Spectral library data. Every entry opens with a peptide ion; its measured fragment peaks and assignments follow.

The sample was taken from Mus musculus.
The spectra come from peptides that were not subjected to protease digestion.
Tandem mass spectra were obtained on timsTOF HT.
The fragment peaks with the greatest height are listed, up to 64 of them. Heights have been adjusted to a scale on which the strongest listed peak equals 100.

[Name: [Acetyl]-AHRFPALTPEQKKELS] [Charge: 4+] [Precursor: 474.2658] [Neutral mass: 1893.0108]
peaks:
[264.1621,36]
[277.6453,29] = b_4++
[282.1878,26]
[326.1747,25] = b_5++
[348.7076,28]
[351.1677,25]
[361.6943,66] = b_6++
[361.7097,35]
[365.2056,43]
[404.2397,33]
[407.2096,45] = b_3
[409.2323,39] = b_7-H2O++
[409.2930,28]
[412.7336,48]
[412.9931,30]
[418.2332,98] = b_7++
[420.2716,27]
[422.7430,39]
[441.9018,40]
[445.7587,34]
[446.7614,47]
[454.7603,29]
[455.5932,34]
[457.7843,26]
[458.2696,32] = y_4-H2O
[459.7536,66] = b_8-H2O++
[468.7573,100] = b_8++
[468.7717,29]
[470.2563,27]
[472.2681,37] = internal-RFPA
[476.2809,27] = y_4
[479.7684,44] = y_8++
[483.2545,53]
[485.2602,58]
[497.2696,28]
[509.2922,29]
[518.7872,35]
[542.8121,29]
[544.6259,34]
[547.3211,25]
[553.2902,34]
[554.2884,45] = b_4
[557.3605,30]
[567.8013,25]
[570.3295,26]
[581.8388,28]
[609.3307,32] = internal-PALTPE
[618.3506,25]
[641.3750,25]
[643.3517,31]
[670.8789,28] = y_12++
[686.8935,46]
[722.3784,99] = b_6
[723.3684,52]
[740.3925,37]
[807.4766,25]
[823.4357,30]
[823.4641,46]
[835.4487,27] = b_7
[835.4695,36]
[836.4471,35]
[861.4581,31] = y_7
[892.4834,26]
[958.5296,34] = y_8
Confidence in the match: 90%